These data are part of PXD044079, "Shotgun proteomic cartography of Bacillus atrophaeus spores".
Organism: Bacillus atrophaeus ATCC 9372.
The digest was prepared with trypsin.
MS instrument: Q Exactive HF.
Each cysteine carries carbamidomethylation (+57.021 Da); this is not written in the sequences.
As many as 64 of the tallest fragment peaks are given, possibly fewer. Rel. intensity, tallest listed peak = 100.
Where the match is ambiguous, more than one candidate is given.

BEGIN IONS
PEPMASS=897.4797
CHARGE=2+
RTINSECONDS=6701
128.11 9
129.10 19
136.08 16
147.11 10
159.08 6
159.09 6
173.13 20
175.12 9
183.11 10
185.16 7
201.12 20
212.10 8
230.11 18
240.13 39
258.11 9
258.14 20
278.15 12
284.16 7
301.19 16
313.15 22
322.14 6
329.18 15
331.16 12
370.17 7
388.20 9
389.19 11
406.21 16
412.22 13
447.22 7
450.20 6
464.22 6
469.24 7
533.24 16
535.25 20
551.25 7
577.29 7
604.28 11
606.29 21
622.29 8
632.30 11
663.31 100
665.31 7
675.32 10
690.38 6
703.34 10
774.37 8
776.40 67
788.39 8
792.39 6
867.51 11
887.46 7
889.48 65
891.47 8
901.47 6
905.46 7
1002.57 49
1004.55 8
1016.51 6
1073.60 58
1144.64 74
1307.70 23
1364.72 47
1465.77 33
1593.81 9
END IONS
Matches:
1) VTGATGYAALLLGAEQMK (prob. 0.99)
Modified residues: none | Formula: C79H132N20O25S | Monoisotopic mass: 1792.9393 Da | Matched intensity: 79% | Bonds covered: 16 of 17 | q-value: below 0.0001 | Protein match: Enoyl-CoA hydratase/3-hydroxyacyl-CoA dehydrogenase (BATR1942_14340, A0ABM5M0Z0) | Organism: Bacillus atrophaeus | Residues the ladder does not order: V1-T2
Fragment matches:
| m/z | ion |
|---|---|
| 129.10 | y1-H2O |
| 136.08 | imm. Y |
| 147.11 | y1 |
| 159.08 | int. TG |
| 173.13 | a2 |
| 183.11 | b2-H2O |
| 201.12 | b2 |
| 212.10 | int. TGA-H2O |
| 230.11 | int. TGA |
| 240.13 | b3-H2O |
| 258.11 | int. EQ |
| 258.14 | b3 |
| 278.15 | y2 |
| 301.19 | a4 |
| 322.14 | int. TGY |
| 329.18 | b4 |
| 389.19 | y3-NH3 |
| 406.21 | y3 |
| 412.22 | b5-H2O |
| 469.24 | b6-H2O |
| 535.25 | y4 |
| 606.29 | y5 |
| 632.30 | b7-H2O |
| 663.31 | y6 |
| 703.34 | b8-H2O |
| 774.37 | b9-H2O |
| 776.40 | y7 |
| 792.39 | b9 |
| 887.46 | b10-H2O |
| 889.48 | y8 |
| 1002.57 | y9 |
| 1073.60 | y10 |
| 1144.64 | y11 |
| 1307.70 | y12 |
| 1364.72 | y13 |
| 1465.77 | y14 |